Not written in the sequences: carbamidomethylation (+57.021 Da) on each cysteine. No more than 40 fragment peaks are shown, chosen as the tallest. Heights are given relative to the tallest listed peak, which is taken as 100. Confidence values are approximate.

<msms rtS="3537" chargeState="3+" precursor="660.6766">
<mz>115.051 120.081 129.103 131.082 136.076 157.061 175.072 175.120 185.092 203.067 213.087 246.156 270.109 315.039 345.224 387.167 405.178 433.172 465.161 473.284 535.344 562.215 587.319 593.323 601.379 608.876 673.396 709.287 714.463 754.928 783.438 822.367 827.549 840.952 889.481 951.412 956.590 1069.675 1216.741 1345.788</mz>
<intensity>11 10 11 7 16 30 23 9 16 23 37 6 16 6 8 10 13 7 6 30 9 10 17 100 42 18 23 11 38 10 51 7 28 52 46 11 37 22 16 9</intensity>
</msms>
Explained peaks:
immonium F 120.081
immonium Y 136.076
a2 175.072
y1 175.120
internal DP-CO 185.092
b2 203.067
internal DP 213.087
y2 246.156
internal PDG 270.109
y3 345.224
internal PDGY 433.172
internal DGYE 465.161
y4 473.284
y9++ 535.344
internal PDGYE 562.215
y15+++ 593.323
y5 601.379
y10++ 608.876
y11++ 673.396
internal PDGYEF 709.287
y6 714.463
y12++ 754.928
y13++ 783.438
y7 827.549
y14++ 840.952
y15++ 889.481
y8 956.590
y9 1069.675
y10 1216.741
y11 1345.788
Rank 1: SDPDGYEFLEILKQVAR (confident, 99%)
PTMs: none
Chemical formula: C89H138N22O29
Precursor error: +4.0 ppm
Explained intensity: 86%
Organism: Homo sapiens
Precursor neutral mass: 1979.008 Da
Residues the ladder does not order: S1-D2

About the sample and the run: Species of origin: Homo sapiens. Digestion protease: trypsin. The method of fragmentation was HCD.